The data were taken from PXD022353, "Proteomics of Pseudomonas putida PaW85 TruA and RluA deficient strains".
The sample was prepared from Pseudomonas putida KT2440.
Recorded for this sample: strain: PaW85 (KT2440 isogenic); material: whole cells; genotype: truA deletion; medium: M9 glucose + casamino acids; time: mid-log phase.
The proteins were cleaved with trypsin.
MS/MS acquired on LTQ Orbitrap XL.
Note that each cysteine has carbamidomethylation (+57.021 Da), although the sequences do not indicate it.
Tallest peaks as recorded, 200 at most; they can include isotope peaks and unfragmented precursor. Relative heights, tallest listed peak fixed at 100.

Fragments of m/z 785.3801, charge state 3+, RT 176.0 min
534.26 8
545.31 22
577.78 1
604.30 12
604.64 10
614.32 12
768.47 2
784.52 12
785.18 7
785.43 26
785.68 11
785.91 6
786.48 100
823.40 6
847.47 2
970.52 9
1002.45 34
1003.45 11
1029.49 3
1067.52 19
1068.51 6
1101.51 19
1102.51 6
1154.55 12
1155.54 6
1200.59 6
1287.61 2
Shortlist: {"RVDSGVSEGDVVSPFYDPMLGK": "90%"}
Modified residues: none | Formula: C103H160N26O35S | Mass error: -3.2 ppm | Share of listed intensity explained: 43% | Bonds covered: 7 of 21 | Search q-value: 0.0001 | Organism: Pseudomonas putida | Measured neutral mass: 2353.118 Da | Order not shown by the fragments: R1-V6, S7-D10, P14-F15, Y16-D17, P18-K22
Fragment assignments: y9++ (534.26); y5 (545.31); y10++ (577.78); b6 (614.32); y7 (823.40); b10 (1002.45); b10 M+1 (1003.45); y9 (1067.52); b11 (1101.51); b11 M+1 (1102.51); y10 (1154.55); b12 (1200.59); b13 (1287.61)